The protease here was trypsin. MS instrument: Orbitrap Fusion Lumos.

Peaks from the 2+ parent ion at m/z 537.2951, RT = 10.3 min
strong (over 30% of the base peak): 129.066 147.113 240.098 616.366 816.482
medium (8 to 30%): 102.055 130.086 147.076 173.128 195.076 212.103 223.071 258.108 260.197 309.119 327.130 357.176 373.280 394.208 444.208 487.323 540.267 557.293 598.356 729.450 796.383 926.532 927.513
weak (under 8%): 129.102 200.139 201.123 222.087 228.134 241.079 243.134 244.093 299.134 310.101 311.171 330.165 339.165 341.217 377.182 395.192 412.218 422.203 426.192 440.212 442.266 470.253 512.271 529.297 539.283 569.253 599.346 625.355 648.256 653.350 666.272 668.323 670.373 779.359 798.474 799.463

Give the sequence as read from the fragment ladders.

The precursor is at m/z 537.2951, its charge is 2+, and its neutral mass is 1072.576 Da.

From a start of water plus a proton (19.018), the y ions read from the C-terminal end:
y1 147.113: +128.095 = K
y2 260.197: +113.084 = L/I
y3 373.280: +113.083 = L/I
y4 487.323: +114.043 = N
y5 616.366: +129.043 = E
y6 729.450: +113.084 = L/I
y7 816.482: +87.032 = S
Gap from the last y ion to MH+: 257.10 = a gap (could be A + W, or C(+57.02) + P, or E + Q, in either order)

Combined: {257.10}SLENLLK. These steps give only the mass of each gap. I and L are not distinguished.

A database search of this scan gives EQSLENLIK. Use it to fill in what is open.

EQ weighs 257.101, for the gap of 257.10.
Whole peptide: calculated 1072.576 Da, measured 1072.576.

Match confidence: firm
Annotation:
102.055,a1
129.102,y1-H2O
130.086,y1-NH3
147.113,y1
173.128,int SL-CO
200.139,int NL-CO
201.123,int SL
228.134,int NL
240.098,b2-H2O
241.079,b2-NH3
243.134,int LE
244.093,int EN
258.108,b2
260.197,y2
327.130,b3-H2O
330.165,int SLE
339.165,int LEN-H2O
341.217,int NLI
357.176,int LEN
373.280,y3
440.212,b4-H2O
444.208,int SLEN
487.323,y4
569.253,b5-H2O
598.356,y5-H2O
616.366,y5
729.450,y6
796.383,b7-H2O
798.474,y7-H2O
799.463,y7-NH3
816.482,y7
926.532,y8-H2O
927.513,y8-NH3